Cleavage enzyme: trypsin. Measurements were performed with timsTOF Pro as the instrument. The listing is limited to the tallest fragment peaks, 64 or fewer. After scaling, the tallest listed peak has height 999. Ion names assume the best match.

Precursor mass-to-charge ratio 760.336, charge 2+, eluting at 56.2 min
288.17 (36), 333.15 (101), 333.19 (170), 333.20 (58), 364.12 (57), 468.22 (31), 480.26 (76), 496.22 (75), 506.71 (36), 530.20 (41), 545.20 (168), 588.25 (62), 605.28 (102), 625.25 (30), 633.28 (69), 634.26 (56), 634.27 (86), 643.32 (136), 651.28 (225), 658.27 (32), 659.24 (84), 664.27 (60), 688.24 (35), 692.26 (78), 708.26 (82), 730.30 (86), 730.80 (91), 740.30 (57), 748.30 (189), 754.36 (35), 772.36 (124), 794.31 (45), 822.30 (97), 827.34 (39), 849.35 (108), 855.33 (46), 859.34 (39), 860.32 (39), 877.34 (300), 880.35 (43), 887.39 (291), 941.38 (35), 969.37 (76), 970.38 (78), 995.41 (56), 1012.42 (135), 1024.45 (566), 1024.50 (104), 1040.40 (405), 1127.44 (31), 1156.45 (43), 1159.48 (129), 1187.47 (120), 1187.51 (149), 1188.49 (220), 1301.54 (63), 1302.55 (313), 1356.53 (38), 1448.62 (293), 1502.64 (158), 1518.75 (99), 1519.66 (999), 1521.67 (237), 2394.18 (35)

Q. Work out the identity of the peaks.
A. b3 at 333.15; y2 at 333.19; a4 at 468.22; y3 at 480.26; b4 at 496.22; internal-NYHD at 530.20; internal-YHDE at 545.20; a5 at 605.28; b5 at 633.28; y4 at 643.32; y9^2 at 651.28; b6-H2O at 730.30; b6 at 748.30; y5-H2O at 754.36; y5 at 772.36; a7 at 849.35; b7-H2O at 859.34; b7-NH3 at 860.32; b7 at 877.34; y6 at 887.39; y7 at 1024.45; b8 at 1040.40; a9 at 1159.48; b9 at 1187.47; y8 at 1187.51; y9 at 1301.54; b10-NH3 at 1356.53; y10 at 1448.62; precursor at 1519.66

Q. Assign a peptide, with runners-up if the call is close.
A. AFNYHDEYFWK (99%)